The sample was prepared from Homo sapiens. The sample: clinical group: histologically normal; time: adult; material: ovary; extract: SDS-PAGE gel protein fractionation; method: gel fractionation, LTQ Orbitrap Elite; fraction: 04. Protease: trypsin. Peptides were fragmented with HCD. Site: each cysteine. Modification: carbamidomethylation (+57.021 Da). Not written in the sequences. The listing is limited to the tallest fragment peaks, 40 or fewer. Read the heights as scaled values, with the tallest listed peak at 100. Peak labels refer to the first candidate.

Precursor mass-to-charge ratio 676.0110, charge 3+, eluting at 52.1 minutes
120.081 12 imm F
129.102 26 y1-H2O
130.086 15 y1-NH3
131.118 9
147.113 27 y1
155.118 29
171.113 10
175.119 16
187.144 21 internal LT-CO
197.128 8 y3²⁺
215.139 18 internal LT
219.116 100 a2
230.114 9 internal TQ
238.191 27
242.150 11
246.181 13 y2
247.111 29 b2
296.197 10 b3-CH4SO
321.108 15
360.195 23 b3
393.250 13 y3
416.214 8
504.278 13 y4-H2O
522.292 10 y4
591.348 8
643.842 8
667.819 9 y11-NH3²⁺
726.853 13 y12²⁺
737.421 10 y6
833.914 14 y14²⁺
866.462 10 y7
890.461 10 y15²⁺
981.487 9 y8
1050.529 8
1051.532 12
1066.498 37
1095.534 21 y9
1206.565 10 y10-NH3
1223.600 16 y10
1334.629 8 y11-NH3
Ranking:
  M(+15.99)VLTLTQQNDESKEFVK - 99%
Formula: C87H144N22O31S; Calculated mass: 2025.0089 Da; Intensity explained: 71%; Cleavages seen: 12 of 16; Organism: Homo sapiens; Stretches of unproven order: M1-V2, T4-L5, T6-Q7, S12-K13